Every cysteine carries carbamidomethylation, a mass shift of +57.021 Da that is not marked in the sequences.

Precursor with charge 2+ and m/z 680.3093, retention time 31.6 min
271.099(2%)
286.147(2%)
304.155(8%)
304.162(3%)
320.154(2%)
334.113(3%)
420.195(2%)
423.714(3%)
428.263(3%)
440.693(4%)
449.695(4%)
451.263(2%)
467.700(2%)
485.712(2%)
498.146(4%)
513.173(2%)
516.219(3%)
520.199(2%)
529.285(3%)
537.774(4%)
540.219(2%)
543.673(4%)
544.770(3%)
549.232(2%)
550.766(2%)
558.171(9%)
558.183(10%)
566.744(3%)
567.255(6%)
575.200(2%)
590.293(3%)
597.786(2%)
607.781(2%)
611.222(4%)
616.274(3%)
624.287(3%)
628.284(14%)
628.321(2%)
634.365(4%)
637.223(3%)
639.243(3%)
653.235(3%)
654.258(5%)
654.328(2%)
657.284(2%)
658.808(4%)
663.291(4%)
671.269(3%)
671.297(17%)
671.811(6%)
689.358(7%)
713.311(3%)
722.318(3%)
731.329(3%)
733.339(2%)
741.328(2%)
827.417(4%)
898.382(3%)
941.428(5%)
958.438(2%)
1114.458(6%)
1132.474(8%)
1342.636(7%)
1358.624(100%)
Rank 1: NIYAQVIDDER, carrying an aluminium ion in place of three protons (+23.958 Da) at an undetermined site
Confidence: 0.90
Source protein: Large ribosomal subunit protein uL18 (rplR, B8H4F0) | Measured neutral mass: 1358.604 Da
Ions assigned:
271.099(2%) unassigned
286.147(2%) y2-H2O
304.155(8%) unassigned
304.162(3%) y2
320.154(2%) unassigned
334.113(3%) unassigned
420.195(2%) unassigned
423.714(3%) unassigned
428.263(3%) unassigned
440.693(4%) y7-H2O++
449.695(4%) y7++
451.263(2%) unassigned
467.700(2%) unassigned
485.712(2%) unassigned
498.146(4%) unassigned
513.173(2%) unassigned
516.219(3%) unassigned
520.199(2%) unassigned
529.285(3%) unassigned
537.774(4%) unassigned
540.219(2%) unassigned
543.673(4%) unassigned
544.770(3%) unassigned
549.232(2%) unassigned
550.766(2%) unassigned
558.171(9%) y4
558.183(10%) unassigned
566.744(3%) y9++
567.255(6%) unassigned
575.200(2%) unassigned
590.293(3%) b5
597.786(2%) unassigned
607.781(2%) unassigned
611.222(4%) unassigned
616.274(3%) unassigned
624.287(3%) unassigned
628.284(14%) unassigned
628.321(2%) unassigned
634.365(4%) unassigned
637.223(3%) unassigned
639.243(3%) unassigned
653.235(3%) y5-H2O
654.258(5%) unassigned
654.328(2%) unassigned
657.284(2%) unassigned
658.808(4%) unassigned
663.291(4%) unassigned
671.269(3%) unassigned
671.297(17%) p-H2O++
671.811(6%) unassigned
689.358(7%) b6
713.311(3%) unassigned
722.318(3%) unassigned
731.329(3%) unassigned
733.339(2%) unassigned
741.328(2%) unassigned
827.417(4%) unassigned
898.382(3%) y7
941.428(5%) b8
958.438(2%) unassigned
1114.458(6%) y9-H2O
1132.474(8%) y9
1342.636(7%) unassigned
1358.624(100%) unassigned

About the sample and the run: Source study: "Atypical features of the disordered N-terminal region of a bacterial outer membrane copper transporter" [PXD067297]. Species: Caulobacter vibrioides NA1000. The proteins were cleaved with trypsin. The experiment used timsTOF Pro as its mass spectrometer.